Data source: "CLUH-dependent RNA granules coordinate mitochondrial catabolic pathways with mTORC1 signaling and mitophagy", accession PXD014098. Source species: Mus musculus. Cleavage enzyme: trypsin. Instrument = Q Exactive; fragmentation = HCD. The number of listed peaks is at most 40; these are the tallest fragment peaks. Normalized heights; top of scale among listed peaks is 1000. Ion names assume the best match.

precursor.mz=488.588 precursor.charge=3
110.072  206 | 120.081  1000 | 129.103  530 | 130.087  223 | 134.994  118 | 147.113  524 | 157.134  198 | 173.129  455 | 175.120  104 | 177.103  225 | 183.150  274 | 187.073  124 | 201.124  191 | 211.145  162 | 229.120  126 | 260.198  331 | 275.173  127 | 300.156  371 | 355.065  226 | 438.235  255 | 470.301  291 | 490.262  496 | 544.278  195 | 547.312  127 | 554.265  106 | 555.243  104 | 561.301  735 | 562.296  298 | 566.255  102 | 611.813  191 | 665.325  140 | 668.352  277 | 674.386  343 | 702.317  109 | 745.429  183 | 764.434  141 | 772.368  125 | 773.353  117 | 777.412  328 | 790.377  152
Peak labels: 120.08 -> imm F | 561.30 -> y5 | 129.10 -> y1-H2O | 147.11 -> y1 | 490.26 -> y4 | 674.39 -> y6 | 668.35 -> y12++ | 438.24 -> y8-NH3++ | 130.09 -> y1-NH3 | 544.28 -> y5-NH3 | 745.43 -> y7 | 790.38 -> b7 | 275.17 -> y2 | 772.37 -> b7-H2O | 187.07 -> int. DA | 773.35 -> b7-NH3 | 702.32 -> b6-NH3 | 554.27 -> b5-H2O | 555.24 -> b5-NH3
Best match: QKQ(deam)DAFALASQQK, 0.95
Molecular formula: C63H102N18O22
Theoretical neutral mass: 1462.7416 Da
Share of listed intensity explained: 55%
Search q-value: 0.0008
From protein: 3-ketoacyl-CoA thiolase B, peroxisomal (Acaa1b, Q8VCH0)
Location: 197-209
Observed mass: 1462.742 Da
Residues the ladder does not order: K2-F6, S10-Q11